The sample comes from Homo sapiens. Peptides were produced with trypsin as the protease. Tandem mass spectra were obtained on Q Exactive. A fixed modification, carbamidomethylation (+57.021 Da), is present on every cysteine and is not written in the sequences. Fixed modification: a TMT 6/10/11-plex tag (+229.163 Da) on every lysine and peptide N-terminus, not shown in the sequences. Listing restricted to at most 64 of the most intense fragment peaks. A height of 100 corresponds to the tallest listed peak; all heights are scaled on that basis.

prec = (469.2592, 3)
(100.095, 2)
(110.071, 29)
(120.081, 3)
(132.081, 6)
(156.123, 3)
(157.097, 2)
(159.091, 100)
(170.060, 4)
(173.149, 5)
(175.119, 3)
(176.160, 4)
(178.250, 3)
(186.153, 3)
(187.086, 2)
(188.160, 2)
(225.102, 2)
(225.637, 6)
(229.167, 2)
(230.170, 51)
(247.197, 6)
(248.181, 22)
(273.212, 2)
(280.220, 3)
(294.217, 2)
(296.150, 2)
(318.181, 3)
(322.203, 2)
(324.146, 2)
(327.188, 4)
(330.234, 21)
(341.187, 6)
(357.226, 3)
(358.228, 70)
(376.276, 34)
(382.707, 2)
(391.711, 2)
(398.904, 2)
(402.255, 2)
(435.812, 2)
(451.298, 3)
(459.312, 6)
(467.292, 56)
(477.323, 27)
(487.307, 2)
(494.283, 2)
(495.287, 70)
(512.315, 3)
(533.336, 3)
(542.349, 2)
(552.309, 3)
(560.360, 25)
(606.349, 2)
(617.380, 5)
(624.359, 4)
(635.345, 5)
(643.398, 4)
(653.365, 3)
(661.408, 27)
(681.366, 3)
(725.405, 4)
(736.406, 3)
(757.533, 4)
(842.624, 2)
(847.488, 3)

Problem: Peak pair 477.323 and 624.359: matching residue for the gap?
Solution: The gap equals 147.036 and corresponds to methionine (M) with oxidation, which has a residue mass of 147.035.

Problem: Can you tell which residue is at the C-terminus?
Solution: Lysine, written K.

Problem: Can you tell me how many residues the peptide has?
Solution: The peptide is 7 residues long.

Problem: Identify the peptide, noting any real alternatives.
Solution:
  QHWTM(ox)TK (confidence 99%)

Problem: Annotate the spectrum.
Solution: {"immonium H": 110.071, "immonium W": 159.091, "whole tag": 230.170, "HW-CO internal": 296.150, "HW internal": 324.146, "a1": 330.234, "b3++": 341.187, "b1": 358.228, "y1": 376.276, "b4-H2O++": 382.707, "b4++": 391.711, "y2-H2O": 459.312, "a2": 467.292, "y2": 477.323, "b2": 495.287, "y3-CH4SO": 560.360, "y3-H2O": 606.349, "y3": 624.359, "y4-CH4SO": 661.408, "b3": 681.366, "y4": 725.405, "y5-CH4SO": 847.488}

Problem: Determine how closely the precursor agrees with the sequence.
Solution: The error is -2.3 ppm relative to the theoretical m/z of 469.2603.

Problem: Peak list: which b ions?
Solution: b1, b2, b3 and b4.